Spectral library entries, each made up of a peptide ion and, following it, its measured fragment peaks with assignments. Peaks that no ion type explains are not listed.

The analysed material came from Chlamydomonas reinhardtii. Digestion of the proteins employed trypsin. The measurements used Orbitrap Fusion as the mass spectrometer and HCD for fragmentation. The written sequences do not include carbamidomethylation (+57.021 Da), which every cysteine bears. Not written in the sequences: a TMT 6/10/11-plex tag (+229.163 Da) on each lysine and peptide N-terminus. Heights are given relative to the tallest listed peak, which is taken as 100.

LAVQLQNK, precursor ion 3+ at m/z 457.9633
101.071 9 Imm-Q
230.171 32 whole tag
242.149 5 internal QL
315.260 4 a1
343.255 14 b1
376.276 35 y1
386.295 3 a2
414.292 71 b2
473.288 11 y2-17
485.365 6 a3
490.319 87 y2
513.360 96 b3
600.364 7 y3-18
601.352 38 y3-17
613.426 10 a4
618.378 38 y3
624.393 3 b4-17
641.419 100 b4
714.436 5 y4-17
731.460 16 y4
737.472 3 b5-17
754.503 15 b5
ID confidence: 99%

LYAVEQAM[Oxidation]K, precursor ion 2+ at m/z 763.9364
136.076 3 Imm-Y
230.171 28 whole tag
315.260 11 a1
343.255 27 b1
357.178 3 internal VEQ
376.276 16 y1
459.314 3 y2-64
506.322 6 b2
530.349 3 y3-64
577.356 8 b3
658.416 3 b4-18
676.428 7 b4
731.940 100 prec-64^2+
755.417 3 prec-17^2+
755.916 3 prec-17^2+ isotope
756.418 4 prec-17^2+ 2nd isotope
787.450 6 b5-18
805.472 6 b5
886.521 5 y6-64
933.522 6 b6
957.558 5 y7-64
1004.562 4 b7
1021.553 3 y7
1120.625 8 y8-64
1184.618 3 y8
ID confidence: 99%

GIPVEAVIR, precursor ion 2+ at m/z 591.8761
158.093 5 y1-17
175.119 45 y1
230.171 30 whole tag
271.177 15 y2-17
287.192 29 b1
288.202 5 y2
326.169 4 internal PVE
372.281 39 a2
397.208 7 internal PVEA
400.277 63 b2
458.309 32 y4
496.278 5 internal PVEAV
582.871 6 prec-18^2+
587.352 6 y5
596.400 15 b4
697.450 5 a5
725.443 41 b5
783.475 100 y7
796.479 48 b6
867.556 5 a7
895.549 37 b7
1008.629 14 b8
ID confidence: 99%

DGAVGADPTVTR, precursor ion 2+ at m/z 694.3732
158.091 2 y1-17
175.119 12 y1
230.171 9 whole tag
259.138 2 y2-17
345.197 6 b1
374.221 1 a2
402.218 3 b2
445.260 3 a3
473.257 9 b3
544.332 2 a4
555.327 4 y5-18
556.311 4 y5-17
572.327 8 b4
573.336 100 y5
629.347 5 b5
685.367 6 prec-18^2+
700.383 6 b6
815.411 84 b7
915.486 3 y9
986.526 2 y10
1013.511 3 b9
1043.546 8 y11
1112.586 2 b10
ID confidence: 99%